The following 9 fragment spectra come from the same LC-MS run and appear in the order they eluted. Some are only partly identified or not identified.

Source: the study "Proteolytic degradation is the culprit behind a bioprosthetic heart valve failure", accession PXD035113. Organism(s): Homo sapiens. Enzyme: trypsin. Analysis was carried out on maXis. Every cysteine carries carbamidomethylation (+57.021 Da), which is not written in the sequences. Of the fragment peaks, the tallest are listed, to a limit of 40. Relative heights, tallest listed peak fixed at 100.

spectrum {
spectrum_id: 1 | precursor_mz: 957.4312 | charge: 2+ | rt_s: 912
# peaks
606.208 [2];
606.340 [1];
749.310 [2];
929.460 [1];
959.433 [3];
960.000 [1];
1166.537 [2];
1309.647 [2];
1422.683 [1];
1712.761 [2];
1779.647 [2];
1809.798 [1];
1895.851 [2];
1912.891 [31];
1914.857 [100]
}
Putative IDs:
  AMCQNGKLVYPSCEEK, low, 60%
Ion assignments:
749.31  y(6)
1309.65  y(11)

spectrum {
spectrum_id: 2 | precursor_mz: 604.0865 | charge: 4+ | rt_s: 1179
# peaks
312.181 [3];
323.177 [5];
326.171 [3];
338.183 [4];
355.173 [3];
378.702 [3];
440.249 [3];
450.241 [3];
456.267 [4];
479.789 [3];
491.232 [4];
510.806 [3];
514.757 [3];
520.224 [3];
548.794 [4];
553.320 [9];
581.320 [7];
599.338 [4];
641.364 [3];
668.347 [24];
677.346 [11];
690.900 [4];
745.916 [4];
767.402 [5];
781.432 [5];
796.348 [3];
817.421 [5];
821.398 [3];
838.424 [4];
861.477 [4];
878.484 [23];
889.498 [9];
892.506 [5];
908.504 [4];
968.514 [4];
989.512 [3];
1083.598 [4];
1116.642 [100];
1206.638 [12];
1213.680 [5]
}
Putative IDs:
  NLVLHSARPGAPPPQPLDLQHR, high, 90%
Mods: none
Explained intensity: 25%
Bonds covered: 6 of 21
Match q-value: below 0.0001
Taxon: Homo sapiens
Stretches of unproven order: N1-P12, P13-Q15, L19-Q20, H21-R22
Ion assignments:
312.18  y(2)
326.17  internal PLD
338.18  internal LHS
553.32  y(4)
668.35  y(5)
781.43  y(6)
878.48  y(7)
989.51  y(8)-NH3
1213.68  b(12)

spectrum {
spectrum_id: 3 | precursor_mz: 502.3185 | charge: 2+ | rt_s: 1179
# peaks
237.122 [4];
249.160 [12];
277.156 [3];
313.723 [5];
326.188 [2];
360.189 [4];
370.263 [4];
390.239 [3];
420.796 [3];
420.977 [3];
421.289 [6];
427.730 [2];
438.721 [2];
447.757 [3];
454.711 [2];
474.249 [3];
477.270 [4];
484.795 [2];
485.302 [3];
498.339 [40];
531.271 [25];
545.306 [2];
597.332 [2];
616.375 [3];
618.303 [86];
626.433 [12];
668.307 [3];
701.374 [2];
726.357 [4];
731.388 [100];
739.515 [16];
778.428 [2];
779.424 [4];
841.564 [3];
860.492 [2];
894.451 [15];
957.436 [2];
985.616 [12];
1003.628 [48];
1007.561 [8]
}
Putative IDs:
  YTLKPLLR, high, 90%
Mods: none
Explained intensity: 29%
Bonds covered: 3 of 7
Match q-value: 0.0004
Taxon: Homo sapiens
Stretches of unproven order: Y1-T2, P5-R8
Ion assignments:
237.12  a(2)
313.72  y(5)++
360.19  b(3)-H2O
370.26  y(6)++
498.34  y(4)
626.43  y(5)
739.52  y(6)
1003.63  precursor

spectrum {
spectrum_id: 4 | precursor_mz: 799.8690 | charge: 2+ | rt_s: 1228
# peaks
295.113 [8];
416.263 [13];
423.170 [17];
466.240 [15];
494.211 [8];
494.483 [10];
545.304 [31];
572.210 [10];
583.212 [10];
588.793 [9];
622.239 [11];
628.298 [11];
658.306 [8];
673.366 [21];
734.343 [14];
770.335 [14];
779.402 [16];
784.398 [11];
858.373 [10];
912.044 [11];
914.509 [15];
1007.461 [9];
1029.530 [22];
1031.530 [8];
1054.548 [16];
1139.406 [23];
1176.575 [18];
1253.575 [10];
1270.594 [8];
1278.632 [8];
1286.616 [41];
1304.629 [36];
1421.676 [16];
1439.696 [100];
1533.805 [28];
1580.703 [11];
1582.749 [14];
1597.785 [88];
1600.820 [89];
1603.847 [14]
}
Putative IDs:
  MYQM(+15.99)DIQQELQR, very high, 99%
Mods: oxidation on M4
Explained intensity: 31%
Bonds covered: 8 of 11
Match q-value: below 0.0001
Taxon: Homo sapiens
Stretches of unproven order: I6-Q7, L10-R12
Ion assignments:
295.11  b(2)
416.26  y(3)
423.17  b(3)
545.30  y(4)
588.79  y(9)++
673.37  y(5)
734.34  y(11)++
784.40  y(6)-NH3
914.51  y(7)
1029.53  y(8)
1176.58  y(9)
1286.62  y(10)-H2O
1304.63  y(10)

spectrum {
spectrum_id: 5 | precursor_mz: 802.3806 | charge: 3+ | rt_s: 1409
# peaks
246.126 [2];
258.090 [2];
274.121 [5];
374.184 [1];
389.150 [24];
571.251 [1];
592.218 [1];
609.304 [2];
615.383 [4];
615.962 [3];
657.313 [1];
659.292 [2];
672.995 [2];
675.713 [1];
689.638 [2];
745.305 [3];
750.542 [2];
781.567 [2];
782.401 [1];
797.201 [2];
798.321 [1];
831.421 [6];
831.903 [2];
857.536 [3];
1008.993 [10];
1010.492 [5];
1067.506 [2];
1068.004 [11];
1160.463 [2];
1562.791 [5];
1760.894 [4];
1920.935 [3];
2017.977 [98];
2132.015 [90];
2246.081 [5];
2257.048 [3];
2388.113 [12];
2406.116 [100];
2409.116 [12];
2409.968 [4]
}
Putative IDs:
  CLDPCVVSEENMNKNNIQLK, high, 90%
Mods: only the fixed ones
Explained intensity: 32%
Bonds covered: 5 of 19
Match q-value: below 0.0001
Taxon: Homo sapiens
Stretches of unproven order: C1-L2, P4-V6, V7-N13, K14-N15, N16-K20
Ion assignments:
246.13  a(2)
274.12  b(2)
374.18  internal MNK
389.15  b(3)
615.38  y(5)
745.31  b(6)
857.54  y(7)
1008.99  y(17)++
2132.02  y(18)

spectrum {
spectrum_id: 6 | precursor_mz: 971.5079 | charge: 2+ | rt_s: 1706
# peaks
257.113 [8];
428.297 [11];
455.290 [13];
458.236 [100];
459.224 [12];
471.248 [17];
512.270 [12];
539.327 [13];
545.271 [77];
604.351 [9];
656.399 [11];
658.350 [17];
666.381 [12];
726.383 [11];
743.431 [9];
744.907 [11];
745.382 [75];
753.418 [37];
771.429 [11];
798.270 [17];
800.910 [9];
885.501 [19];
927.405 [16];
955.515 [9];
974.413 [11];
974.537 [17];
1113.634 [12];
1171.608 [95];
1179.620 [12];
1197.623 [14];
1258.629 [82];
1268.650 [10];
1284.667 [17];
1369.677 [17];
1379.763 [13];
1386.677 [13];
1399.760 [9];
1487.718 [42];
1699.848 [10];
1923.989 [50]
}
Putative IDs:
  EIVMTQSPPTLSLSPGER, high, 90%
Mods: none
Explained intensity: 37%
Bonds covered: 6 of 17
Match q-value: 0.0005
Taxon: Homo sapiens
Stretches of unproven order: E1-I2, M4-L11, P15-R18
Ion assignments:
458.24  y(4)
471.25  y(9)-H2O++
545.27  y(5)
658.35  y(6)
726.38  y(14)-H2O++
745.38  y(7)
800.91  y(15)++
1179.62  b(11)-H2O
1197.62  b(11)
1284.67  b(12)
1699.85  y(16)

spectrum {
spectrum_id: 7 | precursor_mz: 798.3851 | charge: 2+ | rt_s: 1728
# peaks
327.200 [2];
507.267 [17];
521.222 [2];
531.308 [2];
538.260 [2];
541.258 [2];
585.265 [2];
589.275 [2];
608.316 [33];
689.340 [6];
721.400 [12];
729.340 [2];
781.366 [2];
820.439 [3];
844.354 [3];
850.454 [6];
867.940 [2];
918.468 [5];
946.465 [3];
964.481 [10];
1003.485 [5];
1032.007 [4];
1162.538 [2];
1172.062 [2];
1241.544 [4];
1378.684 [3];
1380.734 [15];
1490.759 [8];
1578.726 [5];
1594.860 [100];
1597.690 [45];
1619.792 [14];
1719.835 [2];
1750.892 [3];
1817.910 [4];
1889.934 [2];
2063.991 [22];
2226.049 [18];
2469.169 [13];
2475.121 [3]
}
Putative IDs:
  YFPVTNDNNAWVR, high, 90%
Mods: none
Explained intensity: 13%
Bonds covered: 3 of 12
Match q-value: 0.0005
Taxon: Homo sapiens
Stretches of unproven order: Y1-V4, N6-N9, A10-R13
Ion assignments:
507.27  b(4)
531.31  y(4)
608.32  b(5)
Another precursor seems to contribute: RPSCDIDKPPPNIELTGNGYNELTGQFR/4 at m/z 797.89, with y(6) 721.40, b(6) 729.34, y(8) 964.48, b(14) 1619.79

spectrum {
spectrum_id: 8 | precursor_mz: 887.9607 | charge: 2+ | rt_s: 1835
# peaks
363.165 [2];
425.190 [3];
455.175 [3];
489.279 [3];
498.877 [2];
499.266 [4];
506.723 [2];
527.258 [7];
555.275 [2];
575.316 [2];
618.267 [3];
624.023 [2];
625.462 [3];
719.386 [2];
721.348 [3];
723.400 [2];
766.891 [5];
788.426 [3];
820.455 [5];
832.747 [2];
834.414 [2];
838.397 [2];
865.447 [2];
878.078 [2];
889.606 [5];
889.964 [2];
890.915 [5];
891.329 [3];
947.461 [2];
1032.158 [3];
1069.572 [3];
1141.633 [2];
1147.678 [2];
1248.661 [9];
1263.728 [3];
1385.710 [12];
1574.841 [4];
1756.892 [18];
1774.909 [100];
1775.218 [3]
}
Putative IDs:
  ELFHPYAESLVSGIGR, high, 90%
Mods: none
Explained intensity: 58%
Bonds covered: 4 of 15
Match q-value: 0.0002
Taxon: Homo sapiens
Stretches of unproven order: E1-L2, P5-V11, S12-R16
Ion assignments:
489.28  y(5)
499.27  a(4)
527.26  b(4)
766.89  y(14)++
1248.66  y(12)
1385.71  y(13)
1774.91  precursor

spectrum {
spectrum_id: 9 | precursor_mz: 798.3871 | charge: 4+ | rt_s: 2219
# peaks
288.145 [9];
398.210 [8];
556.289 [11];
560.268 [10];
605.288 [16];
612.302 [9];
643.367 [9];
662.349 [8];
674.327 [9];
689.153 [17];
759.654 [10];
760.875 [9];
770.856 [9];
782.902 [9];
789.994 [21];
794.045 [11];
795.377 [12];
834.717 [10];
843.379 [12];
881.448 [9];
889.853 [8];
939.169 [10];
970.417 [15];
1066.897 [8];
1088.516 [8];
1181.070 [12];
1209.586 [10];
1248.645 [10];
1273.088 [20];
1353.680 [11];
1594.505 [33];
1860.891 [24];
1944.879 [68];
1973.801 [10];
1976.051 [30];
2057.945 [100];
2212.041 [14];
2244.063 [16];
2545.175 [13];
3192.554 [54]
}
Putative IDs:
  LTGFNIWDSVLSNEEIRETGGAESCHIR, low, 60%
Ion assignments:
1273.09  y(22)++
1944.88  y(17)
2057.95  y(18)
2244.06  y(20)
2545.18  y(22)